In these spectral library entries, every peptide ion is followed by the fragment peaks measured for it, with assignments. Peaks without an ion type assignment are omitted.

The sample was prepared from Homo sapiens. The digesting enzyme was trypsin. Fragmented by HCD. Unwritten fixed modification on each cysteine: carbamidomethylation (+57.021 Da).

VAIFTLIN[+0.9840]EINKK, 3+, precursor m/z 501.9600
mz: 120.081, int: 39 "immonium F";
mz: 129.102, int: 13 "y1-H2O";
mz: 143.118, int: 41 "a2";
mz: 147.113, int: 14 "y1";
mz: 171.112, int: 44 "b2";
mz: 215.138, int: 15 "int TL";
mz: 233.164, int: 47 "int IF-CO";
mz: 261.159, int: 21 "int IF";
mz: 528.312, int: 10 "y9-H2O^2";
mz: 537.314, int: 39 "y9^2";
mz: 601.844, int: 10 "y10-H2O^2";
mz: 610.847, int: 74 "y10^2";
mz: 631.378, int: 17 "y5";
mz: 667.388, int: 100 "y11^2";
mz: 702.908, int: 67 "y12^2";
mz: 746.400, int: 68 "y6";
mz: 859.485, int: 41 "y7";
mz: 972.569, int: 14 "y8";
mz: 1073.614, int: 17 "y9"
Posterior probability: 90%

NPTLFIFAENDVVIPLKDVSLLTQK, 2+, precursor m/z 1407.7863
mz: 212.103, int: 25 "b2";
mz: 294.181, int: 11 "int PTL-H2O";
mz: 295.140, int: 57 "b3-H2O";
mz: 312.192, int: 13 "int PTL";
mz: 313.150, int: 21 "b3";
mz: 376.219, int: 15 "y3";
mz: 408.223, int: 60 "b4-H2O";
mz: 409.208, int: 19 "b4-NH3";
mz: 426.235, int: 28 "b4";
mz: 459.259, int: 23 "int PTLF";
mz: 489.303, int: 12 "y4";
mz: 545.306, int: 18 "a5";
mz: 556.276, int: 36 "b5-NH3";
mz: 572.342, int: 11 "int PTLFI";
mz: 573.302, int: 56 "b5";
mz: 602.386, int: 11 "y5";
mz: 658.390, int: 16 "a6";
mz: 669.361, int: 18 "b6-NH3";
mz: 686.389, int: 29 "b6";
mz: 689.419, int: 23 "y6";
mz: 788.481, int: 12 "y7";
mz: 903.509, int: 11 "y8";
mz: 1031.597, int: 12 "y9";
mz: 1033.528, int: 10 "b9";
mz: 1223.725, int: 17 "y11-H2O";
mz: 1241.744, int: 100 "y11";
mz: 1354.826, int: 32 "y12";
mz: 1453.884, int: 19 "y13"
Posterior probability: 99%

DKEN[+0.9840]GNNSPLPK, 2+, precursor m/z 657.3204
mz: 129.103, int: 43 "y1-H2O";
mz: 130.086, int: 2 "y1-NH3";
mz: 147.113, int: 8 "y1";
mz: 226.119, int: 52 "b2-H2O";
mz: 226.154, int: 25 "y2-H2O";
mz: 227.103, int: 3 "b2-NH3";
mz: 244.129, int: 32 "b2";
mz: 244.165, int: 100 "y2";
mz: 355.162, int: 18 "b3-H2O";
mz: 357.249, int: 4 "y3";
mz: 373.172, int: 41 "b3";
mz: 454.304, int: 19 "y4";
mz: 470.190, int: 4 "b4-H2O";
mz: 488.199, int: 38 "b4";
mz: 541.337, int: 21 "y5";
mz: 599.807, int: 5 "y11^2";
mz: 648.314, int: 7 "prec-H2O^2";
mz: 655.384, int: 8 "y6";
mz: 769.422, int: 3 "y7";
mz: 773.304, int: 10 "b7";
mz: 826.442, int: 42 "y8";
mz: 860.331, int: 3 "b8";
mz: 923.462, int: 2 "y9-H2O";
mz: 924.450, int: 5 "y9-NH3";
mz: 941.471, int: 53 "y9";
mz: 1070.500, int: 73 "y10"
Posterior probability: 99%